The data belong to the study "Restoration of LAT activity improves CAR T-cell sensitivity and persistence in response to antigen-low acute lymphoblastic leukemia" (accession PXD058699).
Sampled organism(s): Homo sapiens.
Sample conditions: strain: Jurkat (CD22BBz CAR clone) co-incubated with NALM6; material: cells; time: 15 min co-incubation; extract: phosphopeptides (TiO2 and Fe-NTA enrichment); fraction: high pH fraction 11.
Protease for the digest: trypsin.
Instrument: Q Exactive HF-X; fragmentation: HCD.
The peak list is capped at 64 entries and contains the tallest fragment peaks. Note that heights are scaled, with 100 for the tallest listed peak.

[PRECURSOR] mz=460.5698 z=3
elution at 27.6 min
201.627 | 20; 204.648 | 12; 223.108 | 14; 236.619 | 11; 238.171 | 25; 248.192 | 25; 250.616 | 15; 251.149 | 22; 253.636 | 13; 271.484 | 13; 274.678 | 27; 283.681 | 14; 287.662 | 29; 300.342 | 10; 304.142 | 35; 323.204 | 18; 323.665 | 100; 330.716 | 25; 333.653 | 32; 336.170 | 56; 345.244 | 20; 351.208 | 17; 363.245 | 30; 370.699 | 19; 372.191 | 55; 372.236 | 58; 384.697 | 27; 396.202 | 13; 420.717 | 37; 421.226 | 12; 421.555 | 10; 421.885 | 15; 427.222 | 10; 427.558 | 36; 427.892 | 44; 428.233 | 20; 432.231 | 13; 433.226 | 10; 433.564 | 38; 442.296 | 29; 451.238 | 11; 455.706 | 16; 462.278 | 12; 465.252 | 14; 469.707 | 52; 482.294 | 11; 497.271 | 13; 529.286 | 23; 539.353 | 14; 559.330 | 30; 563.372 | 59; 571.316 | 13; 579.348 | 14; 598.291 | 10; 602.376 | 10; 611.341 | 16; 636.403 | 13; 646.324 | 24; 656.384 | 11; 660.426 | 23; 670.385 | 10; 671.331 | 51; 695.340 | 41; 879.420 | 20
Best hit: R(+6)R(+6)T(ph)AS(ph)PPPPPK(+4)
Certainty: 0.99
Not ruled out: -
Formula: C41[13C]12H88[2H]4N18O20P2
Error: +0.8 ppm
Matched intensity: 26%
Bond coverage: 6 of 10
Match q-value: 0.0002
Organism: Homo sapiens
Order not fixed by the main ion series: R1-T3, A4-S5, P10-K11
Explained peaks: b_3-H3PO4^2+ 204.648 | y_2 248.192 | b_3^2+ 253.636 | b_5-H3PO4^2+ 323.665 | y_3 345.244 | b_6-H3PO4^2+ 372.191 | b_7-H3PO4^2+ 420.717 | y_4 442.296 | b_7^2+ 469.707 | y_5 539.353 | y_6 636.403 | b_5-H3PO4 646.324